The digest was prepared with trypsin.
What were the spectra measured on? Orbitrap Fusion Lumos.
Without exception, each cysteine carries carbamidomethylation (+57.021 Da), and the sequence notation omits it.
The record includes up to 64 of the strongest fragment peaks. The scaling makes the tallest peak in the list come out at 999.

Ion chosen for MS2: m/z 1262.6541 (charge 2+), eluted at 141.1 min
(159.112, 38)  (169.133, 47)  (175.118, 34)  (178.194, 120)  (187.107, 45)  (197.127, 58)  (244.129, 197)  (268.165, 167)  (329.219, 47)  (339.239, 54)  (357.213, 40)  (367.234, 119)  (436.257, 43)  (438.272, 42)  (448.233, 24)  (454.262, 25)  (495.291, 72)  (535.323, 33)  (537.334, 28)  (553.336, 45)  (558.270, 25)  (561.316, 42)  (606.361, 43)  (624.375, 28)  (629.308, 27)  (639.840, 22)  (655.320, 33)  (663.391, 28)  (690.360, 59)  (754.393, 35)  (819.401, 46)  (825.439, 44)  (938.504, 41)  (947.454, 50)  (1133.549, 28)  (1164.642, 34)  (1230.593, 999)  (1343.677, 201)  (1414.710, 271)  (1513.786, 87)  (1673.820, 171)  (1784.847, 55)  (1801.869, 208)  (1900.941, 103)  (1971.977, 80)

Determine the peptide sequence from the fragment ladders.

Precursor m/z = 1262.6541, charge = 2+, neutral mass = 2523.294 Da.

y ladder as read from the C-terminus, with water plus a proton (19.018) as the base:
y1 175.118: +156.100 = R
y3 448.233: +273.115 = a gap that could be C(+57.02) + L/I, or S + W
y4 561.316: +113.083 = L/I
y5 690.360: +129.044 = E
y6 819.401: +129.041 = E
y7 947.454: +128.053 = Q
y8 1133.549: +186.095 = W
y9 1230.593: +97.044 = P
y10 1343.677: +113.084 = L/I
y11 1414.710: +71.033 = A
y12 1513.786: +99.076 = V
y13 1673.820: +160.034 = C(+57.02)
y14 1801.869: +128.049 = Q
y15 1900.941: +99.072 = V
y16 1971.977: +71.036 = A
The last y ion falls 552.32 short of MH+, which corresponds to residues not identified by this step

Take a proton (1.007) as the start and read the b series from the N-terminus:
b2 187.107: +186.100 = a gap that could be S + V
b3 244.129: +57.022 = G
b4 357.213: +113.084 = L/I
b5 454.262: +97.049 = P
b6 553.336: +99.074 = V
b7 624.375: +71.039 = A

Combined: [186.100 Da]GLPVAVQCVALPWQEEL[273.115 Da]R. These steps give only the mass of each gap. L stands for leucine or isoleucine, which have the same mass.

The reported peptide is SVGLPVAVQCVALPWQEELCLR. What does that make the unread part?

Gap 186.100 -> SV (186.100)
Gap 273.115 -> C[+57.0215]L (273.115)
Its calculated mass is 2523.298 Da, and the precursor gives 2523.294.

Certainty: 0.99
Peak identities: 159.112 is a2; 169.133 is internal PV-CO; 175.118 is y1; 187.107 is b2; 197.127 is internal PV; 244.129 is b3; 268.165 is internal GLP; 329.219 is a4; 357.213 is b4; 367.234 is internal VGLP; 436.257 is b5-H2O; 448.233 is y3; 454.262 is b5; 495.291 is internal PVAVQ; 535.323 is b6-H2O; 553.336 is b6; 561.316 is y4; 606.361 is b7-H2O; 624.375 is b7; 655.320 is internal PVAVQC; 690.360 is y5; 819.401 is y6; 947.454 is y7; 1133.549 is y8; 1230.593 is y9; 1343.677 is y10; 1414.710 is y11; 1513.786 is y12; 1673.820 is y13; 1784.847 is y14-NH3; 1801.869 is y14; 1900.941 is y15; 1971.977 is y16